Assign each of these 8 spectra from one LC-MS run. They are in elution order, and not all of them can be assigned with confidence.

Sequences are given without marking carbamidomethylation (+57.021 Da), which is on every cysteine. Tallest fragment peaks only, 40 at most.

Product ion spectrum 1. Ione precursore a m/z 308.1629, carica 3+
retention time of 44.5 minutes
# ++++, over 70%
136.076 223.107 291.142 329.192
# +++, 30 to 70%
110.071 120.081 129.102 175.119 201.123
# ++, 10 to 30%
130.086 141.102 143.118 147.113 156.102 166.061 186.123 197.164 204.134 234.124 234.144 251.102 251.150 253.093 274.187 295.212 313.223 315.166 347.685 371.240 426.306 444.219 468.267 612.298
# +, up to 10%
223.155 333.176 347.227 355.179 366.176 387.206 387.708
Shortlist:
1. DIIHDPGR (prob. 90%)
Matched intensity: 34%
Cleavages seen: 5 of 7
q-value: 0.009
Observed mass: 921.467 Da
Peak assignments: 110.07 -> H immonium, 175.12 -> y1, 201.12 -> a2, 291.14 -> y5++, 329.19 -> y3, 347.69 -> y6++, 366.18 -> int IHD, 444.22 -> y4

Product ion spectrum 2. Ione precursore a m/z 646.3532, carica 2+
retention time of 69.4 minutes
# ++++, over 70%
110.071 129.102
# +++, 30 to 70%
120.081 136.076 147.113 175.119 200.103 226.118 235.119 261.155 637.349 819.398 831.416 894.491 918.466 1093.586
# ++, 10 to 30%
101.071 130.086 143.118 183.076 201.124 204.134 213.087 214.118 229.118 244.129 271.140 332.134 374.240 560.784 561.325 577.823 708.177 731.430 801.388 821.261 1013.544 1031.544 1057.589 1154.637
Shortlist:
1. HPDVQLEVLNK (prob. 95%)
Matched intensity: 57%
Cleavages seen: 6 of 10
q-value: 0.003
Observed mass: 1290.692 Da
Peak assignments: 101.07 -> Q immonium, 110.07 -> H immonium, 129.10 -> y1-H2O, 130.09 -> y1-NH3, 147.11 -> y1, 201.12 -> int EV-CO, 213.09 -> int PD, 229.12 -> int EV, 235.12 -> b2, 244.13 -> y2-NH3, 261.16 -> y2, 332.13 -> b3-H2O, 374.24 -> y3, 577.82 -> y10++, 637.35 -> parent-H2O++, 801.39 -> b7-H2O, 819.40 -> b7, 918.47 -> b8, 1013.54 -> b9-H2O, 1031.54 -> b9, 1057.59 -> y9, 1154.64 -> y10

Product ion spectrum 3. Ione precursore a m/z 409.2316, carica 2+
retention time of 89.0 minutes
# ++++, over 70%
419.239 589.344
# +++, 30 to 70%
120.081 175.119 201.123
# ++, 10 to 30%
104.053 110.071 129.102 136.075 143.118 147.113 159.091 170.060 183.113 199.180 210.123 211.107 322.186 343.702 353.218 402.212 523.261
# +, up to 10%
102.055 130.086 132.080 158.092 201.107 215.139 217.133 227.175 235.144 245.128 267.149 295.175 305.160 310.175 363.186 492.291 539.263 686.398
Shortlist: unassigned
Observed mass: 816.449 Da

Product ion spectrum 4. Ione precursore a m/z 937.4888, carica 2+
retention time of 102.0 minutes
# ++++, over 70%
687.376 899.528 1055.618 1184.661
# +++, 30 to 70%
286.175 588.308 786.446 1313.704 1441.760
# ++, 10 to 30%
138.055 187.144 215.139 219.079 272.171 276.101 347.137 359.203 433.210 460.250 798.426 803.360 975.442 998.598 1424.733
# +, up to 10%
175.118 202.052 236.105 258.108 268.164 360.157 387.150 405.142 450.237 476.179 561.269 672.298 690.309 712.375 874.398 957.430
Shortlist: not identified
Observed mass: 1872.963 Da

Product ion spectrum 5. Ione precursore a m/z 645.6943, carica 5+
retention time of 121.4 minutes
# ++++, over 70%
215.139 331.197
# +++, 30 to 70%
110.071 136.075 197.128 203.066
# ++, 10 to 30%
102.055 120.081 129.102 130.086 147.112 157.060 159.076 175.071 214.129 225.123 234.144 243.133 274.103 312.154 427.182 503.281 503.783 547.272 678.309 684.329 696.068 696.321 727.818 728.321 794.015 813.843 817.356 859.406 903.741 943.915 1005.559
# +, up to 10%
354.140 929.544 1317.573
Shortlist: no peptide assigned
Observed mass: 3223.435 Da

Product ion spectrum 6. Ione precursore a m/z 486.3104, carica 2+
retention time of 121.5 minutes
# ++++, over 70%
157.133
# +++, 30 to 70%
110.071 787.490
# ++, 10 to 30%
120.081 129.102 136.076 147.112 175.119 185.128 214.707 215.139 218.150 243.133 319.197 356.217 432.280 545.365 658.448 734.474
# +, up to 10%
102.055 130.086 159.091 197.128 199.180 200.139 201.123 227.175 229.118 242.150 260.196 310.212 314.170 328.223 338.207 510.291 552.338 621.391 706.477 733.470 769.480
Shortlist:
1. ALELLATIK (prob. 95%)
Matched intensity: 64%
Cleavages seen: 6 of 8
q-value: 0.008
Observed mass: 970.606 Da
Peak assignments: 102.06 -> E immonium, 129.10 -> y1-H2O, 130.09 -> y1-NH3, 147.11 -> y1, 157.13 -> a2, 185.13 -> b2, 197.13 -> int TI-H2O, 199.18 -> int LL-CO, 215.14 -> int TI, 227.18 -> int LL, 243.13 -> int LE, 260.20 -> y2, 314.17 -> b3, 338.21 -> int LEL-H2O, 356.22 -> int LEL, 432.28 -> y4, 545.37 -> y5, 658.45 -> y6, 769.48 -> y7-H2O, 787.49 -> y7

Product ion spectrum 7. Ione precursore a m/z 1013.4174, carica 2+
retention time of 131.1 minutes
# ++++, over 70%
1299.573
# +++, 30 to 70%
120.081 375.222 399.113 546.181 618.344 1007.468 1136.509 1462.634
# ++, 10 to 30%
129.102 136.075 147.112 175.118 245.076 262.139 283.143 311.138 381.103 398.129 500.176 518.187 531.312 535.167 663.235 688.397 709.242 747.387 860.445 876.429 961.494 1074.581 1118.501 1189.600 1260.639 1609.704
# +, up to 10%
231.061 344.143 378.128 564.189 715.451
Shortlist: not identified
Observed mass: 2024.820 Da
Part of the spectrum fits: EGNDFYYEMEESGVLDK [z=2] - 147.11 -> y1, 262.14 -> y2, 375.22 -> y3, 531.31 -> y5, 618.34 -> y6, 747.39 -> y7, 876.43 -> y8, 1007.47 -> y9, 1136.51 -> y10, 1299.57 -> y11, 1462.63 -> y12, 1609.70 -> y13

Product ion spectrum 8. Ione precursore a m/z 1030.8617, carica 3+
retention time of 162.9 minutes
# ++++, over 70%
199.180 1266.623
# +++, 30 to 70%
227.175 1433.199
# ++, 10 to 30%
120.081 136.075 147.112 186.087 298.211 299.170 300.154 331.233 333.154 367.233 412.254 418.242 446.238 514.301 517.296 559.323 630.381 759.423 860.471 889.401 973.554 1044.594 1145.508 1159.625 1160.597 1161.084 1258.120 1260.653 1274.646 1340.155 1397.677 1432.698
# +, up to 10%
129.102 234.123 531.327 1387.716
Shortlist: no peptide assigned
Observed mass: 3089.563 Da

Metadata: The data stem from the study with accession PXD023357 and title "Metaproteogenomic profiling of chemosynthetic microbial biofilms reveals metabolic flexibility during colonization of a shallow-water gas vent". Conditions of this sample: organism: microbial mat metagenome (Epsilon- and Gammaproteobacteria); material: filamentous microbial biofilm; setting: shallow-water marine gas vent, about 3 m depth; extract: total protein, Laemmli buffer and urea, in-gel trypsin digest; method: label-free nanoLC-MS/MS, C18, Q Exactive HF, data-dependent acquisition. Peptides were generated by digestion with trypsin.